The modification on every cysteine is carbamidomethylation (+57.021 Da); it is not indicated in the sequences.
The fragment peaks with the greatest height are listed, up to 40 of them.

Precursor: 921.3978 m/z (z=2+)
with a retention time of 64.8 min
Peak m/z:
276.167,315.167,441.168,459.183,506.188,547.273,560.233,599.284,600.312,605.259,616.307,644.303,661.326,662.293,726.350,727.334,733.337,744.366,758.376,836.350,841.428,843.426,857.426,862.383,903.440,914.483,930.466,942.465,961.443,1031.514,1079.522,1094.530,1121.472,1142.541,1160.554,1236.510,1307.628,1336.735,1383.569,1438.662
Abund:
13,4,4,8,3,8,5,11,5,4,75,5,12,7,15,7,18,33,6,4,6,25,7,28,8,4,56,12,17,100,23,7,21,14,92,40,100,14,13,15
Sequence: DSSGGMFETSVQPQDTR
Certainty: 90%
Calculated monoisotopic mass: 1840.7898 Da
Error: -4.7 ppm
Share of listed intensity explained: 66%
Bond coverage: 9 of 16
Source protein: Immune mapped protein 2 N-terminal domain-containing protein (BN1205_057070, B9PWR9)
Residues: 7-23
Organism: Toxoplasma gondii
Observed mass: 1840.781 Da
Explained peaks: y2 (276.167); y5 (616.307); y6 (744.366); y7 (843.426); y8 (930.466); y9 (1031.514); y10 (1160.554); y11 (1307.628); y12 (1438.662); y5-NH3 (599.284); y6-H2O (726.350); y6-NH3 (727.334); y10-H2O (1142.541); SVQ internal (315.167)

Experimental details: Organisms in this study: Homo sapiens and Toxoplasma gondii RH. The sample: strain: RH AP2XII-1 mAID / AP2XI-2 mAID; material: infected human foreskin fibroblast cells; genotype: AP2XII-1 and AP2XI-2 conditional double knockdown (auxin-inducible degron); treatment: indole-3-acetic acid (AP2 depletion); time: 48 h; medium: DMEM with 10% fetal bovine serum. Cleavage enzyme: trypsin. Run on Q Exactive HF.